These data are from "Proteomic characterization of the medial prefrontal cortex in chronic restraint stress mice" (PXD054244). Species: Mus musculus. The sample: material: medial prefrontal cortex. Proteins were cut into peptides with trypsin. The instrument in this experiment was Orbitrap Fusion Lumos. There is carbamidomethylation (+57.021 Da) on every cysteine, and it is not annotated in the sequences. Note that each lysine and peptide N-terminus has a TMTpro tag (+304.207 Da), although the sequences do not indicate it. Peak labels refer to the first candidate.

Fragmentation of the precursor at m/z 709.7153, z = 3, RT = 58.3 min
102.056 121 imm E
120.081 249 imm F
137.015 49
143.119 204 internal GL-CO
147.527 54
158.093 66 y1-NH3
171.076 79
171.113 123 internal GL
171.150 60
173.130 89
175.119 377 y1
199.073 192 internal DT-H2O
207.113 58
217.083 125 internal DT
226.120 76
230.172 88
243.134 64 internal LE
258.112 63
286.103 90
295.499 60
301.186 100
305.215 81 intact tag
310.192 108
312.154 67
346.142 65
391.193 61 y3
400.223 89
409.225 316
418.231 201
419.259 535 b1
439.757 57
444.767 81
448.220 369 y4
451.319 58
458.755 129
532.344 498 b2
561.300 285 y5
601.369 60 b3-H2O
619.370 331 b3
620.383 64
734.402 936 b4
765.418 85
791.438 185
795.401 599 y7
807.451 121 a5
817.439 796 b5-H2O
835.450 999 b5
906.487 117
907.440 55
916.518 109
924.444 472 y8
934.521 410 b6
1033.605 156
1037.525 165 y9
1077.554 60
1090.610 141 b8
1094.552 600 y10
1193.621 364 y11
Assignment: NLSDTVVGLESFIGSER
Estimated confidence: confident, 99%
Alternative assignments: none
Modifications: only the fixed ones
Calculated mass: 2126.1180 Da
Precursor error: +2.8 ppm
Explained intensity: 76%
Bonds covered: 14 of 16
Protein match: Elongator complex protein 4 (Elp4, Q9ER73)
Neutral mass: 2126.124 Da
Order taken from the database: S11-F12, S15-E16